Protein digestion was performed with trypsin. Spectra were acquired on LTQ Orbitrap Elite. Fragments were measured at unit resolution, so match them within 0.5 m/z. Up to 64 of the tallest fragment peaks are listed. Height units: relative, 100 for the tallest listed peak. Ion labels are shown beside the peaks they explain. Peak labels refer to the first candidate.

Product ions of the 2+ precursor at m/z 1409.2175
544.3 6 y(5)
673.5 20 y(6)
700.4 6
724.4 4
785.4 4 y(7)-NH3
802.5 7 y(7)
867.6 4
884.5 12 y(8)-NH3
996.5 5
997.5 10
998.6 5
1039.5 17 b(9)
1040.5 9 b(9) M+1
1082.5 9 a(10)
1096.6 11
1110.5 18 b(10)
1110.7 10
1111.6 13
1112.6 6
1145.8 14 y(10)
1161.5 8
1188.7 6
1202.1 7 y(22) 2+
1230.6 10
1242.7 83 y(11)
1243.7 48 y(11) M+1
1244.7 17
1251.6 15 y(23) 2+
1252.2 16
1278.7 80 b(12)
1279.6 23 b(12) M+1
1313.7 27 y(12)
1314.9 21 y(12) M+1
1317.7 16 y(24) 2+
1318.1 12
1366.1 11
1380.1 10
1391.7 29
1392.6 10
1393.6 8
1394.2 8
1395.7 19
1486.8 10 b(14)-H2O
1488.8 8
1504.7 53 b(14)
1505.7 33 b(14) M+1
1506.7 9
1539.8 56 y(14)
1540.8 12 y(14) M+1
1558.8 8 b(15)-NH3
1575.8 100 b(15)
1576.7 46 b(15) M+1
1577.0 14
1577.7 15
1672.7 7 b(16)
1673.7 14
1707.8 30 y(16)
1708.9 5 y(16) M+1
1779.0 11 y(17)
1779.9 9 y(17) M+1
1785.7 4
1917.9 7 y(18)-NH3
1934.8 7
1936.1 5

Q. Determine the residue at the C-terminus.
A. Lysine, K.

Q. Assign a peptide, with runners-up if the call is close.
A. SPMVGTFYRAPAPEAPPFVEEGQLVK [almost certain]

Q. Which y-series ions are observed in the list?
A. y5, y6, y7, y10, y11, y12, y14, y16, y17, y22, y23 and y24.

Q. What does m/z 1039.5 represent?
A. m/z 1039.5 corresponds to b(9), i.e. the first 9 residues (SPMVGTFYR), charge 1+.

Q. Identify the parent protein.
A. Biotin carboxyl carrier protein of acetyl-CoA carboxylase (BAE30_06640, A0A1E7YWR2), residues 91 to 116 (shared; other genes: 1).